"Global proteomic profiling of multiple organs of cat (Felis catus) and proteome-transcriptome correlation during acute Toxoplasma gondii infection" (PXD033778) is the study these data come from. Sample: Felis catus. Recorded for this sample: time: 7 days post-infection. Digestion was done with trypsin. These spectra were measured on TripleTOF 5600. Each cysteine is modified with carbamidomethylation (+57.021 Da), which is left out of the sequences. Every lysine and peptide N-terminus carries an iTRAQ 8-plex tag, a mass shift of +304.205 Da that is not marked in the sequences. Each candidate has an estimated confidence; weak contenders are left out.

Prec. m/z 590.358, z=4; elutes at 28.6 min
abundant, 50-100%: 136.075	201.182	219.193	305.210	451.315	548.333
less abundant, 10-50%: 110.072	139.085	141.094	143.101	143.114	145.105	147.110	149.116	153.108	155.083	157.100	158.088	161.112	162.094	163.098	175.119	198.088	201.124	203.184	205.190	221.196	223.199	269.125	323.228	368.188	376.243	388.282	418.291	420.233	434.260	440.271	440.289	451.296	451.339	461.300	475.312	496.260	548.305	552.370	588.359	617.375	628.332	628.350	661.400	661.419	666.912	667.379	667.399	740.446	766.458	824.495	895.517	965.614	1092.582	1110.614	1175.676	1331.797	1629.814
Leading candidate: DLKPGNVFLVDTK
Confidence: 99%
PTMs: only the fixed ones; Matched intensity: 23%; Backbone bonds with an ion: 9 of 12; Protein match: Eukaryotic translation initiation factor 2 alpha kinase 2 (EIF2AK2, A0ABI7XKS8); Protein positions: 405-417; Taxon: Felis catus
Fragment assignments: {"451.315": "y_1", "552.370": "y_2", "667.399": "y_3", "766.458": "y_4", "440.271": "y_5 2+", "420.233": "b_1", "965.614": "b_3", "617.375": "b_6 2+", "666.912": "b_7 2+", "740.446": "b_8 2+", "895.517": "b_11-NH3 2+", "305.210": "intact tag"}